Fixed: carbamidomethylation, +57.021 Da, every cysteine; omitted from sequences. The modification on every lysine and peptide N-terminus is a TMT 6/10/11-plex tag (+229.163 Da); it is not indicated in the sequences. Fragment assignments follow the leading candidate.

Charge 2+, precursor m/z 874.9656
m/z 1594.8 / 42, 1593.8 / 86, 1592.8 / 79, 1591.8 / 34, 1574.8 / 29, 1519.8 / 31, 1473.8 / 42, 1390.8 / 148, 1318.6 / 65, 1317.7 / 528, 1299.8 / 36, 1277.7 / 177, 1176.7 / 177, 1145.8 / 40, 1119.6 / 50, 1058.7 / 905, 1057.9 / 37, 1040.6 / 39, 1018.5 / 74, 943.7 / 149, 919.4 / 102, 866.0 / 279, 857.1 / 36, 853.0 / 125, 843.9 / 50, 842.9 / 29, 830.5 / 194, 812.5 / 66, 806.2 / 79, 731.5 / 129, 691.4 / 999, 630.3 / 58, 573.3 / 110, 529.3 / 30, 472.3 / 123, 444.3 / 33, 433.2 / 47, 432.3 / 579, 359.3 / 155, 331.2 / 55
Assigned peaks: 432.3 (y4), 691.4 (y7), 806.2 (y8), 919.4 (y9), 1018.5 (y10), 1119.6 (y11), 1176.7 (y12), 1277.7 (y13), 1390.8 (y14), 359.3 (b1), 472.3 (b2), 573.3 (b3), 630.3 (b4), 731.5 (b5), 830.5 (b6), 943.7 (b7), 1058.7 (b8), 1145.8 (b9), 1317.7 (b11), 1473.8 (b13), 1574.8 (b14), 529.3 (y5-H2O), 812.5 (b6-H2O), 1040.6 (b8-H2O), 1299.8 (b11-H2O), 331.2 (a1), 444.3 (a2), 866.0 (parent-H2O++), 433.2 (y4 isotope), 1318.6 (b11 isotope)
Top candidate: ELTGTVIDSGDGVTR (0.99)
Share of listed intensity explained: 91%
Bond coverage: 12 of 14
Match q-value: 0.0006
Observed mass: 1747.917 Da

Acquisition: Source species: Paratrimastix pyriformis. Sample conditions: material: cells; tmt channels: differential centrifugation subcellular fractions (LOPIT). Proteins were cut into peptides with trypsin. For these measurements the instrument was Orbitrap Fusion and fragmentation was done by CID. Low-resolution MS/MS; allow 0.5 m/z on fragment masses.